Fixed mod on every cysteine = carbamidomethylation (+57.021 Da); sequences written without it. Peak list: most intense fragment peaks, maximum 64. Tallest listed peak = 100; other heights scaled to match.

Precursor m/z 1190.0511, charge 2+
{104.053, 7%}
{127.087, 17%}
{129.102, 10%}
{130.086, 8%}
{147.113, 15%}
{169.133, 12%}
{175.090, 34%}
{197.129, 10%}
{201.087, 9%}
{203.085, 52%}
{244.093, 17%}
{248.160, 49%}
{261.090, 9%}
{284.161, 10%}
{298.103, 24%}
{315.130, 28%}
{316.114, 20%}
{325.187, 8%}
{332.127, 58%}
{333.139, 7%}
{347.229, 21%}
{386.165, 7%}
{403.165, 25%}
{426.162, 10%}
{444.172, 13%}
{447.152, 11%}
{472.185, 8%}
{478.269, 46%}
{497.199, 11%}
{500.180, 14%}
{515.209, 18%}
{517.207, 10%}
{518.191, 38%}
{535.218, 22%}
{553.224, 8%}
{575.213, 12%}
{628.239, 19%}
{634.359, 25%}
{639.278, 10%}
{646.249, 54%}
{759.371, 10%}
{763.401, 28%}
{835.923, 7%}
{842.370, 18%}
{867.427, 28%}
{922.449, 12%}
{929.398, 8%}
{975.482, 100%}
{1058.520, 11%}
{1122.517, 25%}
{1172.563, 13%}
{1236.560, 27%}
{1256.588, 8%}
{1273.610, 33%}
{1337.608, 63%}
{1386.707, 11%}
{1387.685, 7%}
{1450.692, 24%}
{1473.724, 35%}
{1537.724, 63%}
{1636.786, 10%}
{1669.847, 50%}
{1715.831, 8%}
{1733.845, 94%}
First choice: AMEADQPVSLTNM(+15.99)PDEGVMVTK
Assignment confidence: near certain
Close rivals: none close
Chemical formula: C98H163N25O37S3
Monoisotopic mass: 2378.0804 Da
Mass error: +3.1 ppm
Matched intensity: 88%
Residues whose order the peaks leave open: A1-M2, P14-D15, G17-V18
Fragment ions:
imm M	104.05
y1-H2O	129.10
y1-NH3	130.09
y1	147.11
int PV-CO	169.13
a2	175.09
int PV	197.13
int EA	201.09
b2	203.09
int DQ	244.09
y2	248.16
int ME	261.09
int PVS	284.16
int EAD-H2O	298.10
int ADQ	315.13
int EAD	316.11
int QPV	325.19
b3	332.13
y3	347.23
b4	403.17
int EADQ	444.17
int MEAD	447.15
y4	478.27
b5-H2O	500.18
b5	518.19
b6-H2O	628.24
y6	634.36
b6	646.25
y7	763.40
b8	842.37
y16++	867.43
y17-H2O++	922.45
b9	929.40
y9	975.48
y10-CH4SO	1058.52
y10	1122.52
y11-CH4SO	1172.56
y11	1236.56
y12-CH4SO	1273.61
y12	1337.61
y13	1450.69
y14-CH4SO	1473.72
y14	1537.72
y15	1636.79
y16-CH4SO	1669.85
y16-H2O	1715.83
y16	1733.85

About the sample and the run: Biological source: Homo sapiens. Conditions of this sample: material: saliva; clinical group: healthy; fraction: 2. Fragmentation type: HCD.